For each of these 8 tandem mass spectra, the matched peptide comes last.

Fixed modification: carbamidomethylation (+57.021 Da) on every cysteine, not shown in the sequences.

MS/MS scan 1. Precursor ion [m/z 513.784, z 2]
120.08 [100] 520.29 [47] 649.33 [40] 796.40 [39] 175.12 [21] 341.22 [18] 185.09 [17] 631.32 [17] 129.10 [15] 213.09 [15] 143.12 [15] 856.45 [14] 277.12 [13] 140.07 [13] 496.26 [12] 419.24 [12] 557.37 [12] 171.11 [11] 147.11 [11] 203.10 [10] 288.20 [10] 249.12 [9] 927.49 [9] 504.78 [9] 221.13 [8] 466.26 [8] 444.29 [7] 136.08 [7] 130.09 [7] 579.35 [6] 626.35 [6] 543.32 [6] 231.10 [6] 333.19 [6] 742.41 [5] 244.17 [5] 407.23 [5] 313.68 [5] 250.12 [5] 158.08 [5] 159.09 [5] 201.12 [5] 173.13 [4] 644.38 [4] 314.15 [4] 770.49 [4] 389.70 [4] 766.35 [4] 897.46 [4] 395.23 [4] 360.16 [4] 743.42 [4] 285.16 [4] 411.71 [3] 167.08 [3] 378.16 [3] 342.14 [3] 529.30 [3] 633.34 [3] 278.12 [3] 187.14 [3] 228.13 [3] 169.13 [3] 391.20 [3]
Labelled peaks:
ion	m/z
y1	147.11
y3	395.23
y4	466.26
y5	579.35
y6	742.41
y7	856.45
y8	927.49
b2	171.11
b3	285.16
y1-H2O	129.10
y1-NH3	130.09
a2	143.12
parent-H2O²⁺	504.78
NYI internal	391.20
immonium F	120.08
immonium Y	136.08
Sequence: VANYIATFK
Estimated confidence: near certain, 99%
Molecular formula: C49H75N11O13
Precursor neutral mass: 1025.553 Da

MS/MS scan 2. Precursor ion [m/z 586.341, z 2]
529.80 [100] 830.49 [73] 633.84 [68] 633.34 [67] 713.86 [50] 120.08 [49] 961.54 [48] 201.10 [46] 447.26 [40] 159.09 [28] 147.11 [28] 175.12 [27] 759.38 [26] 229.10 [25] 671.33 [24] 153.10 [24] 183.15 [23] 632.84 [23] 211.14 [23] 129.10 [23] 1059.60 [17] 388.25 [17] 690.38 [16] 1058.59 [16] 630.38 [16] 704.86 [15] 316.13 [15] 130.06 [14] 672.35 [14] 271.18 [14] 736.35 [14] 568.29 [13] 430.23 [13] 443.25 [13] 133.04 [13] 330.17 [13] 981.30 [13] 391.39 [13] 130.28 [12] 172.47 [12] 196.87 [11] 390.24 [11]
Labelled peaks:
ion	m/z
y1	147.11
y3	388.25
y5	630.38
y7	830.49
y8	961.54
y9	1058.59
y9²⁺	529.80
b2	211.14
b6	671.33
y1-H2O	129.10
a2	183.15
PMS internal	316.13
SIEI internal	443.25
y9+i	1059.60
Sequence: IPMSIEIIQK
Estimated confidence: near certain, 99%
Molecular formula: C53H94N12O15S
Precursor neutral mass: 1170.667 Da

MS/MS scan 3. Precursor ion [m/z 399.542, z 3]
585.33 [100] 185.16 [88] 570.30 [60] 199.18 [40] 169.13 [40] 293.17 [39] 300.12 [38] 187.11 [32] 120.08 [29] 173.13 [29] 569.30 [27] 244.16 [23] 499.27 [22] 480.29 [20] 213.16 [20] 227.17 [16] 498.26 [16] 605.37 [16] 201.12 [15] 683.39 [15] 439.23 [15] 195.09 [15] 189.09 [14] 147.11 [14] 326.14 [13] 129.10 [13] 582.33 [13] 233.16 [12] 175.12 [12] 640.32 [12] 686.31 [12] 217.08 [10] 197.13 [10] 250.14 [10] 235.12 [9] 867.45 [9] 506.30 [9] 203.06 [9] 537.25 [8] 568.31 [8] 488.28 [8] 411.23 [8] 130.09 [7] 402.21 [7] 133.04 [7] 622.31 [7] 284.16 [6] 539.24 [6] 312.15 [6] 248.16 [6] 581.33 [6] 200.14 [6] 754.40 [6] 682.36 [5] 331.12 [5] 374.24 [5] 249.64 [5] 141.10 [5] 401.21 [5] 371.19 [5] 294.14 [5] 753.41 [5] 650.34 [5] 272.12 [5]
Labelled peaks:
ion	m/z
y1	147.11
y4	480.29
y5	640.32
y6	753.41
y7	867.45
b2	201.12
y1-H2O	129.10
y1-NH3	130.09
b3-H2O	312.15
a2	173.13
immonium C(cam)	133.04
Sequence: LSENICPHVK
Estimated confidence: very likely, 90%
Molecular formula: C51H85N15O16S
Precursor neutral mass: 1195.604 Da

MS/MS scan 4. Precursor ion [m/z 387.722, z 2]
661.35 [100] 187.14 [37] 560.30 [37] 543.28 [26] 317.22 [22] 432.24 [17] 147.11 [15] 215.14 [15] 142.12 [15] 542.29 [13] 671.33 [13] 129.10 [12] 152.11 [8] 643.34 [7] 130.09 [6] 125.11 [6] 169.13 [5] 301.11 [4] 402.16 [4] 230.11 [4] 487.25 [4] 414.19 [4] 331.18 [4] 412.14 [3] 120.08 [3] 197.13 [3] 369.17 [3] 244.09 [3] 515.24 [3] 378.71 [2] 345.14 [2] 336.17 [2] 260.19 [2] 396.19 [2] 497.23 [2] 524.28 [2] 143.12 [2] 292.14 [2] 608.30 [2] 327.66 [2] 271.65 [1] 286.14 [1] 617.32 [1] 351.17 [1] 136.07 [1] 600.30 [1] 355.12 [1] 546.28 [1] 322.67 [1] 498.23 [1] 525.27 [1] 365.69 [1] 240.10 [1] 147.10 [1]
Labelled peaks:
ion	m/z
y1	147.11
y2	260.19
y3	317.22
y4	432.24
y5	560.30
y6	661.35
y6²⁺	331.18
b2	215.14
b5	515.24
y1-H2O	129.10
y1-NH3	130.09
y5-H2O	542.29
y5-NH3	543.28
y5-H2O²⁺	271.65
y6-H2O	643.34
y6-NH3²⁺	322.67
b2-H2O	197.13
b5-H2O	497.23
a2	187.14
a5	487.25
parent-H2O²⁺	378.71
TQ internal	230.11
QD internal	244.09
DGL internal	286.14
QDG internal	301.11
TQD internal	345.14
TQDG internal	402.16
Sequence: LTQDGLK
Estimated confidence: near certain, 99%
Molecular formula: C33H59N9O12
Precursor neutral mass: 773.429 Da

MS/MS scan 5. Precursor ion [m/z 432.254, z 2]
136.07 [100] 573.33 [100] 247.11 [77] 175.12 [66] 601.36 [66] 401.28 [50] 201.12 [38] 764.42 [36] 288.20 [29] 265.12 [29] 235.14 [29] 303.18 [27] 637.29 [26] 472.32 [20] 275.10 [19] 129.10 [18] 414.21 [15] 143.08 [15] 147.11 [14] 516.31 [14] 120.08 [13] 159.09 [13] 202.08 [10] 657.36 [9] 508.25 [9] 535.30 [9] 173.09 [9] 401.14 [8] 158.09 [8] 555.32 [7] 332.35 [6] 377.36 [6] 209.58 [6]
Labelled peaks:
ion	m/z
y1	175.12
y2	288.20
y3	401.28
y4	472.32
y5	601.36
y6	764.42
y1-NH3	158.09
a2	235.14
immonium Y	136.07
Sequence: VYEAIIR
Estimated confidence: near certain, 99%
Molecular formula: C40H66N10O11
Precursor neutral mass: 862.493 Da

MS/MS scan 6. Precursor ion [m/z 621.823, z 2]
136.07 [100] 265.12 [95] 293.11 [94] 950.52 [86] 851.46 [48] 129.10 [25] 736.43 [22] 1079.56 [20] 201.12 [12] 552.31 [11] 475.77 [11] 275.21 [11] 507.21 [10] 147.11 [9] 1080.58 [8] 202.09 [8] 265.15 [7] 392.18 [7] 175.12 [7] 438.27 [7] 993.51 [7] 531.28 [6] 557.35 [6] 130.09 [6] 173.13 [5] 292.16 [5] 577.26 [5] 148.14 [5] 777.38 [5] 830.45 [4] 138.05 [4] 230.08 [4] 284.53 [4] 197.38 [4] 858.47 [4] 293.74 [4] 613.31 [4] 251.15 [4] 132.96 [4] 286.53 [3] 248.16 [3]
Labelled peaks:
ion	m/z
y1	147.11
y2	275.21
y3	438.27
y4	552.31
y6	736.43
y7	851.46
y8	950.52
y8²⁺	475.77
y9	1079.56
b2	293.11
b3	392.18
b4	507.21
y1-H2O	129.10
y1-NH3	130.09
y9-H2O²⁺	531.28
a2	265.12
parent-NH3²⁺	613.31
YK internal	292.16
immonium Y	136.07
Sequence: YEVDIANYKK
Estimated confidence: near certain, 99%
Molecular formula: C57H87N13O18
Precursor neutral mass: 1241.631 Da

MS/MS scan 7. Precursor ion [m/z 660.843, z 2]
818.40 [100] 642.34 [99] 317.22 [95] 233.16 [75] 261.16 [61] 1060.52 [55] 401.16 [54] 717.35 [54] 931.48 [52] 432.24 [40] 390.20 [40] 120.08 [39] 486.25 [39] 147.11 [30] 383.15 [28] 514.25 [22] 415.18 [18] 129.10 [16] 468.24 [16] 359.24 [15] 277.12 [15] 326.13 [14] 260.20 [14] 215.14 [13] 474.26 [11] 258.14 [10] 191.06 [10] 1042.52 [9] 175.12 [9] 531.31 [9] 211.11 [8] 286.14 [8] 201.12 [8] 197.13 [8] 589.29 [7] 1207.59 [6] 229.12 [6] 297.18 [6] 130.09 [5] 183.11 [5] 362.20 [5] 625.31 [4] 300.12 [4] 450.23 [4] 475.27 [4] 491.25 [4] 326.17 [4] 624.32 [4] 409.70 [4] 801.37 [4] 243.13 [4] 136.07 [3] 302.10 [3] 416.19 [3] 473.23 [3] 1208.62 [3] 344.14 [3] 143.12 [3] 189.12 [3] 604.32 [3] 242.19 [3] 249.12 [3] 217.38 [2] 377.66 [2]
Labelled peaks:
ion	m/z
y1	175.12
y3	359.24
y4	474.26
y5	589.29
y7	717.35
y8	818.40
y8²⁺	409.70
y9	931.48
y10	1060.52
y11	1207.59
b2	261.16
b3	390.20
y8-NH3	801.37
a2	233.16
a3	362.20
IT-H2O internal	197.13
IT internal	215.14
EI internal	243.13
FE-CO internal	249.12
FE internal	277.12
ADD internal	302.10
DDAI internal	415.18
FEIT internal	491.25
immonium F	120.08
Sequence: LFEITGADDAIR
Estimated confidence: near certain, 99%
Molecular formula: C58H93N15O20
Precursor neutral mass: 1319.671 Da

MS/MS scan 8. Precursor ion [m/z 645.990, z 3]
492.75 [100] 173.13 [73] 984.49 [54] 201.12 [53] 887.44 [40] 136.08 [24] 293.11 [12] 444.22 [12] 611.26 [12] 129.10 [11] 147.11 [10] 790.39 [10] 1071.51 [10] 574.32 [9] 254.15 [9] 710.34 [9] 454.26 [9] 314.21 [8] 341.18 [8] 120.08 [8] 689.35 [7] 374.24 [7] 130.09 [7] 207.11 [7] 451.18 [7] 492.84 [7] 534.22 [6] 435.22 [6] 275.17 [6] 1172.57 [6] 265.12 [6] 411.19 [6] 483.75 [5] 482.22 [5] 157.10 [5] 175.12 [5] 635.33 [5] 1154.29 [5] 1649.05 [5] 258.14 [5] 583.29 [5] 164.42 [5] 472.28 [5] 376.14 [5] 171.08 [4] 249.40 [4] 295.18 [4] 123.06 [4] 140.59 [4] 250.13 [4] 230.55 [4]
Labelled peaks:
ion	m/z
y1	147.11
y2	275.17
y3	374.24
y5	574.32
y6	689.35
y7	790.39
y8	887.44
y8²⁺	444.22
y9	984.49
y9²⁺	492.75
y11	1172.57
b2	201.12
b3	314.21
b5	472.28
b6	635.33
y1-H2O	129.10
y1-NH3	130.09
y2-NH3	258.14
y8-H2O²⁺	435.22
y9-H2O²⁺	483.75
b5-H2O	454.26
a2	173.13
YE-CO internal	265.12
YE internal	293.11
PPTD internal	411.19
SAYE internal	451.18
PPTDA internal	482.22
PPTDAE internal	611.26
immonium Y	136.08
Sequence: SLISAYETSPPTDAEVQK
Estimated confidence: near certain, 99%
Molecular formula: C84H134N20O32
Precursor neutral mass: 1934.948 Da

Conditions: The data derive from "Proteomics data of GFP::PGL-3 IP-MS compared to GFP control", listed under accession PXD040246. The sample originates from Caenorhabditis elegans. The sample: material: embryos; treatment: heat stress (26 °C); extract: GFP-Trap immunoprecipitation. Digestion was done with trypsin. MS instrument: Orbitrap Exploris 480 | fragmentation: HCD.